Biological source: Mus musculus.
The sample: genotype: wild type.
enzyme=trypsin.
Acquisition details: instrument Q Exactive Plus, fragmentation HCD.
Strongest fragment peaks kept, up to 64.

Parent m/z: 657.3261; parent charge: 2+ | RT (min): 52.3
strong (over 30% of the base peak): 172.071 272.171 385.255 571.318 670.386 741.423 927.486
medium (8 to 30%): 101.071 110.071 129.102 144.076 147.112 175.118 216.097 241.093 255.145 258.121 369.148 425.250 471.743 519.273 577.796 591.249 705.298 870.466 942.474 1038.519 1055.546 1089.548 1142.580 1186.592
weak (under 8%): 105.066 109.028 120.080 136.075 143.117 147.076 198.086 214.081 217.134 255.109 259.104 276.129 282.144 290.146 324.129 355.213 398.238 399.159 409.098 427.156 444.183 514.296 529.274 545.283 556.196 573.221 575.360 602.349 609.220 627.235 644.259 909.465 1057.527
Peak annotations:
imm. Q: 101.071
a2: 144.076
b2: 172.071
y1: 175.118
int SQ-H2O: 198.086
int SQ: 216.097
b3-H2O: 241.093
y2-NH3: 255.145
b3: 259.104
y2: 272.171
b4-H2O: 369.148
y3: 385.255
b5-NH3: 427.156
b5: 444.183
y4: 514.296
y10-H2O++: 519.273
b6-NH3: 556.196
y5: 571.318
b6: 573.221
b7-NH3: 627.235
b7: 644.259
y6: 670.386
y7: 741.423
y8: 870.466
y9: 927.486
y10-NH3: 1038.519
y10: 1055.546
y11: 1142.580
Potential peptides:
1. [Carbamidomethyl]-GGSQGEAVGELPR	70%